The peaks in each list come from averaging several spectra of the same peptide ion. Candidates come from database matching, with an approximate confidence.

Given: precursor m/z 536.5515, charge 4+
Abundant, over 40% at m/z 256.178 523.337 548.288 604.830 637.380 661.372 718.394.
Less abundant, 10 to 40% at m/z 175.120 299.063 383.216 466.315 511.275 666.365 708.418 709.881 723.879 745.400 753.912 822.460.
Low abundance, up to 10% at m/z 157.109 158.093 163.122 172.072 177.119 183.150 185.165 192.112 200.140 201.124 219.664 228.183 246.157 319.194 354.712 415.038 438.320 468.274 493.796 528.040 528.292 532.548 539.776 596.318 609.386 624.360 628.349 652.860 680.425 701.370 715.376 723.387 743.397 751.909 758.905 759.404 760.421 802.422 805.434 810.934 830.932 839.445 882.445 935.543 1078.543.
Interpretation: RVPLGNANLIGREELQHAR
Match probability: 99%
PTMs: none; Chemical formula: C91H155N33O27; Calculated mass: 2142.1770 Da; Cleavages seen: 15 of 18; Source protein: Multidrug export protein EmrA (emrA, P27303); Species: Escherichia coli; Stretches of unproven order: R1-V2, G11-R12
Ion assignments: [(175.120, "y1+"), (246.157, "y2+"), (383.216, "y3+"), (192.112, "y3++"), (511.275, "y4+"), (624.360, "y5+"), (882.445, "y7+"), (548.288, "y9++"), (604.830, "y10++"), (661.372, "y11++"), (718.394, "y12++"), (753.912, "y13++"), (810.934, "y14++"), (839.445, "y15++"), (256.178, "b2+"), (177.119, "b3++"), (466.315, "b4+"), (523.337, "b5+"), (637.380, "b6+"), (319.194, "b6++"), (708.418, "b7+"), (354.712, "b7++"), (822.460, "b8+"), (935.543, "b9+"), (468.274, "b9++"), (760.421, "b14++"), (157.109, "y1-H2O+"), (158.093, "y1-NH3+"), (1078.543, "y9-NH3+"), (539.776, "y9-NH3++"), (596.318, "y10-NH3++"), (652.860, "y11-NH3++"), (709.881, "y12-NH3++"), (745.400, "y13-NH3++"), (802.422, "y14-NH3++"), (830.932, "y15-NH3++"), (805.434, "b8-NH3+"), (751.909, "b14-NH3++"), (228.183, "a2+"), (438.320, "a4+"), (609.386, "a6+"), (680.425, "a7+"), (172.072, "GN internal")]

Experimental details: Organism(s): Escherichia coli. The experiment used HCD for fragmentation.